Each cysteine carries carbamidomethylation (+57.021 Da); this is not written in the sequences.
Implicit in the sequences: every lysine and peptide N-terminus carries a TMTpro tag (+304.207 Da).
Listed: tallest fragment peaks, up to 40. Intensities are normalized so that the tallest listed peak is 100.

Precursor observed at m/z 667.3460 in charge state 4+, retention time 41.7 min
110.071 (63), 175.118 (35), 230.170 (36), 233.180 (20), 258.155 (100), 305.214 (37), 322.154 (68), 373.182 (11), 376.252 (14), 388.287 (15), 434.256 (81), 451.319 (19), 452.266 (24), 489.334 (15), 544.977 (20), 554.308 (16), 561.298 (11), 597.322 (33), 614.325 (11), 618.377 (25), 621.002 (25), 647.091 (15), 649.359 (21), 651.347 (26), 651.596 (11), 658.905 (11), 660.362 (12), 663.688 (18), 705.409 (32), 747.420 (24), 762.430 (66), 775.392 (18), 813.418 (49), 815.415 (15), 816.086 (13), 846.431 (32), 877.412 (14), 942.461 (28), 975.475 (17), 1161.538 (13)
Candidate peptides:
  ALEEETKNHEAQIQDM(ox)R (99%)
Mods: oxidation on M16; Chemical formula: C99[13C]14H186N28[15N]4O39S; Theoretical neutral mass: 2665.3627 Da; Intensity explained: 65%; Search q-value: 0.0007; Protein's organism: Homo sapiens; Precursor neutral mass: 2665.355 Da; Order not shown by the fragments: E5-K7, I13-D15
Identified fragments: imm(H) 110.071, y1 175.118, y2-CH4SO 258.155, intact tag 305.214, y2 322.154, y3-CH4SO 373.182, b1 376.252, b2 489.334, b9^3 554.308, b10^3 597.322, y5-CH4SO 614.325, b3 618.377, b11^3 621.002, precursor-CH4SO^4 651.347, precursor-CH4SO^4 M+1 651.596, b12^3 663.688, b7^2 705.409, b4 747.420, b8^2 762.430, y7-CH4SO 813.418, y7 877.412, y8-CH4SO 942.461

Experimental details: Organism(s): Homo sapiens. The protein sample was treated with trypsin for digestion. Fragmentation was carried out by HCD, with Orbitrap Exploris 480 as the instrument.